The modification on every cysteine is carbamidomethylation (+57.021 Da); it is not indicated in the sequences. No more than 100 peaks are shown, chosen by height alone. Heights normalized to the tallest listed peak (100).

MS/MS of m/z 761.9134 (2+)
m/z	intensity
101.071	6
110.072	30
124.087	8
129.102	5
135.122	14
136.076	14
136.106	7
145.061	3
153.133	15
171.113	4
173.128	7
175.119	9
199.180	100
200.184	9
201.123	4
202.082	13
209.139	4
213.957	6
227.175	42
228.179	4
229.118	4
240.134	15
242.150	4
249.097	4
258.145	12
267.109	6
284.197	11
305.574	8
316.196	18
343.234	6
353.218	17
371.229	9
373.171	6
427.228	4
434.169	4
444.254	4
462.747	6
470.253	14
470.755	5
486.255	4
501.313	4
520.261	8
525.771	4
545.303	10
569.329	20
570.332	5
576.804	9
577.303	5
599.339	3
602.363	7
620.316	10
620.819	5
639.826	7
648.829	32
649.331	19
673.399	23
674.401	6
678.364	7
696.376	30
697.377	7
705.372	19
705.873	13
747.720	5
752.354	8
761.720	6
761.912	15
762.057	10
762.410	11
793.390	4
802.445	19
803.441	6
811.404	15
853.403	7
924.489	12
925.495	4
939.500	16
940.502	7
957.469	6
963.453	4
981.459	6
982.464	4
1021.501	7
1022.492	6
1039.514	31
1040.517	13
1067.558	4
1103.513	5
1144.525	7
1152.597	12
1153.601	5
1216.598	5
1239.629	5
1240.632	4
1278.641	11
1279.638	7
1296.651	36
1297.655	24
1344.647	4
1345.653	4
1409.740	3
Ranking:
#1 LLASIDIDHTQYK[+6.0201]	confident, 99%
Mods: a heavy SILAC label on K13 | Theoretical neutral mass: 1521.8134 Da | Precursor error: -0.8 ppm | Explained intensity: 45% | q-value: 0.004 | Protein match: Myosin-3 (Myh3, P13541) | Species: Mus musculus | Stretches of unproven order: A3-H9
Ion assignments: 101.071 immonium Q | 110.072 immonium H | 135.122 y(1)-H2O | 136.076 immonium Y | 136.106 y(1)-NH3 | 153.133 y(1) | 173.128 internal SI-CO | 199.180 a(2) | 200.184 a(2) isotope | 201.123 internal SI | 227.175 b(2) | 228.179 b(2) isotope | 229.118 internal ID | 316.196 y(2) | 427.228 y(3)-NH3 | 444.254 y(3) | 545.303 y(4) | 639.826 y(11)-H2O 2+ | 648.829 y(11) 2+ | 649.331 y(11) 2+ isotope | 705.372 y(12) 2+ | 705.873 y(12) 2+ isotope | 761.912 p 2+ | 762.410 p 2+ isotope | 1278.641 y(11)-H2O | 1279.638 y(11)-H2O isotope | 1296.651 y(11) | 1297.655 y(11) isotope | 1409.740 y(12)

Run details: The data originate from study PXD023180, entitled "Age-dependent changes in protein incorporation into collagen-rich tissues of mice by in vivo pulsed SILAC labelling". organism=Mus musculus. The sample: treatment: pulsed SILAC heavy lysine diet. Cleaved with trypsin. Precursors were fragmented using HCD.